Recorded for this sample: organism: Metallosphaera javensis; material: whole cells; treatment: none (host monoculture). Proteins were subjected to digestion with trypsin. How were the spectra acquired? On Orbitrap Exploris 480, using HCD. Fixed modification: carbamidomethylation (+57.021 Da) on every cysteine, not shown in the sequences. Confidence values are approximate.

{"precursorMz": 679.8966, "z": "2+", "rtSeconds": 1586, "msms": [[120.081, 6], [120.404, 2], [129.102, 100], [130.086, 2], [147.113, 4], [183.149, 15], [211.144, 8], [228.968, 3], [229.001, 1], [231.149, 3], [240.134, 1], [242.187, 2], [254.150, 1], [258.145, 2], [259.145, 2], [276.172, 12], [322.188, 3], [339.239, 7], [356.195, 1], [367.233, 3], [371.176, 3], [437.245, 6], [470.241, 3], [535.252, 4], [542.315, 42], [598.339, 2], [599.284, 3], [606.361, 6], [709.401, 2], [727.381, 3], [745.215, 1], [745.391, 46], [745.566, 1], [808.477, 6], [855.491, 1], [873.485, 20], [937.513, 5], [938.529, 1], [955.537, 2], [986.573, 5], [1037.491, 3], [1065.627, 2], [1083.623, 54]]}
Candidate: FKPIKPLCVEK
Assignment confidence: very strong
Mods: only the fixed ones
Molecular formula: C64H107N15O15S
Monoisotopic mass: 1357.7792 Da
Intensity explained: 91%
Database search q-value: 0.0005
Identified fragments: 120.081 imm(F), 129.102 y1-H2O, 130.086 y1-NH3, 147.113 y1, 183.149 internal PI-CO, 211.144 internal PI, 242.187 internal IK, 258.145 y2-H2O, 259.145 b2-NH3, 276.172 b2, 339.239 internal KPI, 356.195 b3-NH3, 371.176 internal PLC, 437.245 y7 2+, 470.241 internal PLCV, 535.252 y4, 542.315 b9 2+, 598.339 b10-NH3 2+, 599.284 internal PLCVE, 606.361 y10 2+, 709.401 internal PIKPLC, 727.381 y6-H2O, 745.391 y6, 855.491 y7-H2O, 873.485 y7, 986.573 y8, 1065.627 b9-H2O, 1083.623 b9